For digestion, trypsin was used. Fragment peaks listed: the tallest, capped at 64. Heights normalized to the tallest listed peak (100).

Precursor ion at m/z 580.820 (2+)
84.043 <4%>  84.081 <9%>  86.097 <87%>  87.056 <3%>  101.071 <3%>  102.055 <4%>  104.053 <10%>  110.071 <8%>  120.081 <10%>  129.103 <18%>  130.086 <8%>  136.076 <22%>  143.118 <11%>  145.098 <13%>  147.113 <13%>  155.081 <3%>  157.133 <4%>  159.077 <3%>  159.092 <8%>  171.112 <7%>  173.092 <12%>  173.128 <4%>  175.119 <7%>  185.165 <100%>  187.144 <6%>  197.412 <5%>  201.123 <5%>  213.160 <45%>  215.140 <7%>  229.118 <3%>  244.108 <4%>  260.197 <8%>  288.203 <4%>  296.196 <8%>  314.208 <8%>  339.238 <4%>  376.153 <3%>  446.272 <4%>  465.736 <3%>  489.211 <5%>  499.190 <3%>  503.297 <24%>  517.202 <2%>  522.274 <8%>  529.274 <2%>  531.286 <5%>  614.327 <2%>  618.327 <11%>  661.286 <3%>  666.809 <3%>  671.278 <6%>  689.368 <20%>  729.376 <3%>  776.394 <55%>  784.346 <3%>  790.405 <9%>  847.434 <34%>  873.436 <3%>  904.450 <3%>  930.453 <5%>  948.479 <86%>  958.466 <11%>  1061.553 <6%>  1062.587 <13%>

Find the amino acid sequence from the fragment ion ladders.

Converting the precursor at m/z 580.820 (2+) to neutral mass gives 1159.625 Da.

Beginning at water plus a proton (19.018), read the y ions from the C-terminus:
y1 147.113: +128.095 = K
y2 260.197: +113.084 = L/I
y3 446.272: +186.075 = W
y4 503.297: +57.025 = G
y5 618.327: +115.030 = D
y6 689.368: +71.041 = A
y7 776.394: +87.026 = S
y8 847.434: +71.040 = A
y9 948.479: +101.045 = T
y10 1061.553: +113.074 = L/I
Last y -> MH+ (whole peptide): 99.08 = V

The b series is read from the N-terminus and starts from a proton (1.007):
b2 213.160: +212.153 = perhaps L/I + V (order unknown)
b3 314.208: +101.048 = T

VLTASADGWIK matches; calculated mass 1159.624 Da. The masses do not tell L from I, so that choice is not read from the ladders.

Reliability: very strong
Peaks accounted for:
  84.08 imm(K-NH3)
  86.10 imm(L/I)
  129.10 y1-H2O
  130.09 y1-NH3
  145.10 internal-TA-CO
  147.11 y1
  155.08 internal-TA-H2O
  159.08 internal-AS
  159.09 imm(W)
  173.09 internal-TA
  185.17 a2
  187.14 internal-LT-CO
  213.16 b2
  215.14 internal-LT
  244.11 internal-GW
  260.20 y2
  296.20 b3-H2O
  314.21 b3
  446.27 y3
  465.74 y9-H2O++
  503.30 y4
  522.27 y10-H2O++
  531.29 y10++
  618.33 y5
  689.37 y6
  776.39 y7
  847.43 y8
  948.48 y9
  1061.55 y10